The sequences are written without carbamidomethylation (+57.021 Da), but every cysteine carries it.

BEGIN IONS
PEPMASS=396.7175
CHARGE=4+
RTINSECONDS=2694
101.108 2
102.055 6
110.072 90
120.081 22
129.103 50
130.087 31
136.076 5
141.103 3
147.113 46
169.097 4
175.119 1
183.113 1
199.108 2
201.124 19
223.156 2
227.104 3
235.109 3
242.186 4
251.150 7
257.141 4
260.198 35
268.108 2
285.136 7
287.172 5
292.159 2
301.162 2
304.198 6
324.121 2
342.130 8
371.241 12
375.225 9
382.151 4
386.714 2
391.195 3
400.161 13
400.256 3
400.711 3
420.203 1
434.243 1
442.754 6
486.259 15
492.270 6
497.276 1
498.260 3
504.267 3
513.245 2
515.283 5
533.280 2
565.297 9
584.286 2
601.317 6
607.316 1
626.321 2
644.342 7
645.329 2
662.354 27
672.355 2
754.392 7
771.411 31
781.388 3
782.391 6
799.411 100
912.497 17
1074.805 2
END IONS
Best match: KGTIDFHLAPEDLK
Conf.: confident, 99%
Runners-up: nothing close
Modifications: none
Theoretical neutral mass: 1582.8355 Da
Backbone bonds with an ion: 11 of 13
Peaks accounted for:
a1 101.108
imm. E 102.055
imm. H 110.072
imm. F 120.081
y1-H2O 129.103
y1-NH3 130.087
y1 147.113
b2-NH3 169.097
internal PE-CO 199.108
internal HL-CO 223.156
internal PE 227.104
y2-H2O 242.186
internal HL 251.150
internal FH-CO 257.141
y2 260.198
internal FH 285.136
b3 287.172
y5-H2O++ 292.159
y5++ 301.162
internal PED-H2O 324.121
internal PED 342.130
y3 375.225
internal DFH 400.161
b4 400.256
y4-H2O 486.259
b9++ 492.270
b5-H2O 497.276
b5-NH3 498.260
y4 504.267
internal IDFH 513.245
b5 515.283
y5 601.317
b6-H2O 644.342
b6-NH3 645.329
b6 662.354
y6 672.355
a7 771.411
b7-NH3 782.391
b7 799.411
b8 912.497

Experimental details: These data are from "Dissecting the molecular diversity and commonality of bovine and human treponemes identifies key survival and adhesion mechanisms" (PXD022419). The peptides come from proteins digested with trypsin. MS/MS acquired on Q Exactive.